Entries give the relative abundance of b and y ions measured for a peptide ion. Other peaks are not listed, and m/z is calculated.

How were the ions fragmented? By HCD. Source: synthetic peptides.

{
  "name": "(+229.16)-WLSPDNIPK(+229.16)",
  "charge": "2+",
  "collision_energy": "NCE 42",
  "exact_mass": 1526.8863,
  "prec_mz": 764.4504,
  "peaks": [[376.276, 16, "y1+"], [416.250, 56, "b1+"], [473.328, 100, "y2+"], [529.334, 23, "b2+"], [586.413, 3, "y3+"], [616.366, 16, "b3+"], [700.456, 4, "y4+"], [828.445, 8, "b5+"], [912.535, 4, "y6+"], [942.488, 9, "b6+"], [999.567, 2, "y7+"], [1055.572, 2, "b7+"]]
}

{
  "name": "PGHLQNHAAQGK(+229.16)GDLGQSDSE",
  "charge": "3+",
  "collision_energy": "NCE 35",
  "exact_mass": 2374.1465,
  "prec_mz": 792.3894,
  "peaks": [[148.060, 47, "y1+"], [155.081, 8, "b2+"], [235.092, 94, "y2+"], [292.140, 100, "b3+"], [392.696, 58, "b7++"], [405.224, 33, "b4+"], [428.215, 45, "b8++"], [437.151, 9, "y4+"], [463.733, 27, "b9++"], [527.763, 14, "b10++"], [533.283, 18, "b5+"], [565.210, 6, "y5+"], [622.231, 8, "y6+"], [647.326, 62, "b6+"], [734.902, 12, "b12++"], [784.385, 37, "b7+"], [820.926, 52, "b14++"], [855.422, 28, "b8+"], [877.468, 15, "b15++"], [905.979, 16, "b16++"], [926.459, 21, "b9+"], [970.008, 14, "b17++"], [1054.518, 12, "b10+"], [1111.539, 8, "b11+"], [1321.643, 12, "y11+"]]
}

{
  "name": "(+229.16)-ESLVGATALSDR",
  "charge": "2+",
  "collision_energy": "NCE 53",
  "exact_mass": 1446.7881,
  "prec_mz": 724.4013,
  "peaks": [[175.119, 100, "y1+"], [290.146, 5, "y2+"], [359.213, 68, "b1+"], [377.178, 7, "y3+"], [445.241, 5, "y9++"], [446.245, 84, "b2+"], [490.262, 3, "y4+"], [559.329, 64, "b3+"], [561.299, 4, "y5+"], [658.397, 21, "b4+"], [715.419, 39, "b5+"], [786.456, 12, "b6+"], [790.405, 2, "y8+"], [889.474, 2, "y9+"], [1089.590, 2, "y11+"]]
}

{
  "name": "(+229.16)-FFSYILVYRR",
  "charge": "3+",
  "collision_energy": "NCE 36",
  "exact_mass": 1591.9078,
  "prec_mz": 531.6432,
  "peaks": [[175.119, 67, "y1+"], [247.645, 3, "y3++"], [297.180, 9, "y4++"], [331.220, 4, "y2+"], [353.722, 18, "y5++"], [377.239, 14, "b1+"], [410.264, 9, "y6++"], [491.795, 4, "y7++"], [494.283, 19, "y3+"], [524.307, 20, "b2+"], [535.311, 5, "y8++"], [593.352, 38, "y4+"], [608.846, 17, "y9++"], [611.339, 80, "b3+"], [706.436, 28, "y5+"], [709.905, 17, "b9++"], [774.402, 100, "b4+"], [819.520, 6, "y6+"], [887.486, 47, "b5+"], [982.583, 2, "y7+"], [1000.570, 15, "b6+"], [1069.615, 2, "y8+"], [1099.639, 4, "b7+"], [1216.684, 2, "y9+"], [1262.702, 2, "b8+"]]
}